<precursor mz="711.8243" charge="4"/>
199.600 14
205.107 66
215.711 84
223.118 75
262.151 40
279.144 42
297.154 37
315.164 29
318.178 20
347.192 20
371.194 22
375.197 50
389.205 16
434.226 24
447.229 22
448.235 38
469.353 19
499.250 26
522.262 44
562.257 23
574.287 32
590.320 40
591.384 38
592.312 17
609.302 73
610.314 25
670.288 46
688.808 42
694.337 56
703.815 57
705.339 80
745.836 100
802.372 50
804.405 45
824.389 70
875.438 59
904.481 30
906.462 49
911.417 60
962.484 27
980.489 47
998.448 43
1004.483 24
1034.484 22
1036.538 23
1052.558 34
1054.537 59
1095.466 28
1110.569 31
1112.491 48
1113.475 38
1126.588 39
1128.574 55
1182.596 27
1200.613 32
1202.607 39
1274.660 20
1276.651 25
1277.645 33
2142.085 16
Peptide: TDTHTNIHNINDNIENSSSQSFNNK - firm
Modified residues: none
Molecular formula: C115H178N38O47
Monoisotopic mass: 2843.2707 Da
Share of listed intensity explained: 29%
Cleavages seen: 12 of 24
Taxon: Plasmodium falciparum
Measured neutral mass: 2843.268 Da
Ions assigned:
745.836  b13(2+)
609.302  y5
824.389  y7
911.417  y8
802.372  b14(2+)
375.197  y3
1112.491  y10
670.288  b6
522.262  y4
998.448  y9
688.808  b12(2+)
574.287  b10(2+)
1095.466  y10-17

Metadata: The material is from Plasmodium falciparum 3D7. Recorded for this sample: strain: 3D7. Digested with trypsin. Tandem mass spectra were obtained on Q Exactive HF-X by means of HCD fragmentation.